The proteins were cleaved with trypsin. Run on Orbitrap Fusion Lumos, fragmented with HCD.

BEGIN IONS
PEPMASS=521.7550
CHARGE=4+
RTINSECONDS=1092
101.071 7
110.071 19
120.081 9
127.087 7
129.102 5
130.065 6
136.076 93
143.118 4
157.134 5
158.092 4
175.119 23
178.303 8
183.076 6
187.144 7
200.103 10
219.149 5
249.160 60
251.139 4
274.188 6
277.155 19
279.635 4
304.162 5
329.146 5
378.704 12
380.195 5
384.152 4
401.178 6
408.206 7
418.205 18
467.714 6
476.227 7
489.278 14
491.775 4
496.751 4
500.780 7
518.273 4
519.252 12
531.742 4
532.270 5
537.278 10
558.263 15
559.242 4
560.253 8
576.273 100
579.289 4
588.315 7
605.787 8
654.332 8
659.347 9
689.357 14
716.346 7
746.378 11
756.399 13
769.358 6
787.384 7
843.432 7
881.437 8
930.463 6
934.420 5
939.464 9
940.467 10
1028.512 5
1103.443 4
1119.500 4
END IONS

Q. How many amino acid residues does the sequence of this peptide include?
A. It contains 18 residues.

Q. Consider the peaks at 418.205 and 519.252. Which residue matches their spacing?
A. With a residue mass of 101.048, threonine (T) matches the gap of 101.047.

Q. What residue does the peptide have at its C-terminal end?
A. Arginine, symbol R.

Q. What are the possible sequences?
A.
  YLAQELHHAM[Oxidation]QGIGTNER 0.99

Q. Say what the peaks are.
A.
576.273: y5
136.076: imm(Y)
249.160: a2
175.119: y1
277.155: b2
110.071: imm(H)
418.205: y3
558.263: y5-18
689.357: y6
519.252: y4
746.378: y7
200.103: internal AQ
605.787: b10(2+)
101.071: imm(Q)
401.178: y3-17
380.195: internal ELH
329.146: internal AQE
304.162: y2
532.270: b9(2+)
1028.512: y10-64
158.092: y1-17
559.242: y5-17
496.751: b8(2+)
279.635: y5-18(2+)

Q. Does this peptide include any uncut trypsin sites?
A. No site was missed.

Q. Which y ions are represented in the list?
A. y1, y2, y3, y4, y5, y6 and y7.

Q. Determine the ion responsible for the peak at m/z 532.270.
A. The signal at m/z 532.270 is annotated b9(2+): the first 9 residues (YLAQELHHA), charge 2+.